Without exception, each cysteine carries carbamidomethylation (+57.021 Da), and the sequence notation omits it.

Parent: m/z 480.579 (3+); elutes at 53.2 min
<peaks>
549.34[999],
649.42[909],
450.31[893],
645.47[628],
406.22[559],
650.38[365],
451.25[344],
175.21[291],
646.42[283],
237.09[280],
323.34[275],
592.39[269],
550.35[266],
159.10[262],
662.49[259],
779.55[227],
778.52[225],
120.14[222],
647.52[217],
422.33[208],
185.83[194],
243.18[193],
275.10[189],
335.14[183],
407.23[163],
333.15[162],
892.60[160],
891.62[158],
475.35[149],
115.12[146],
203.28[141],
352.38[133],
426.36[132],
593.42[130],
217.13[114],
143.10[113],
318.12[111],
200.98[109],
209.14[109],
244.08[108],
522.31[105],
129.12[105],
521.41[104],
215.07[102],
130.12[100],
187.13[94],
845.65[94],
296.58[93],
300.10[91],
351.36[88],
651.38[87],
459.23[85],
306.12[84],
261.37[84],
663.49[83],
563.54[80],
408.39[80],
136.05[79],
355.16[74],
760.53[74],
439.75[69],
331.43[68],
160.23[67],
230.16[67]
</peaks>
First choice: HVNVVLEGWACR, 0.99
Formula: C63H98N20O17S
Theoretical neutral mass: 1438.7140 Da
Bond coverage: 8 of 11
Protein match: Crp/Fnr family transcriptional regulator (BK022_05920, A0A1S1P8P8)
Taxon: Methylorubrum extorquens
Neutral mass: 1438.715 Da
Order taken from the database: H1-V4
What each peak is: {"159.10": "imm(W)", "175.21": "y1", "209.14": "a2", "335.14": "y2", "406.22": "y3", "407.23": "y3 13C", "422.33": "a4", "450.31": "b4", "451.25": "b4 13C", "521.41": "a5", "549.34": "b5", "550.35": "b5 13C", "592.39": "y4", "593.42": "y4 13C", "649.42": "y5", "650.38": "y5 13C", "662.49": "b6", "663.49": "b6 13C", "760.53": "y6-H2O", "778.52": "y6", "891.62": "y7"}

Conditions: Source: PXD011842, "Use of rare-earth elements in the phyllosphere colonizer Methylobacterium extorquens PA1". Organism of origin: Methylorubrum extorquens PA1. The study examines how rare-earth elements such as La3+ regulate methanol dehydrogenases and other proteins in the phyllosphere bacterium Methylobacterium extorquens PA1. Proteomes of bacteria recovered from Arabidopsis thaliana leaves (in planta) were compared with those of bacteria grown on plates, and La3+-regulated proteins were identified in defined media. Sample details: strain: PA1; material: bacterial cells. Digestion was done with trypsin. Acquisition details: instrument Orbitrap Fusion, fragmentation HCD. Fragment masses are of low resolution, good to about 0.5 m/z.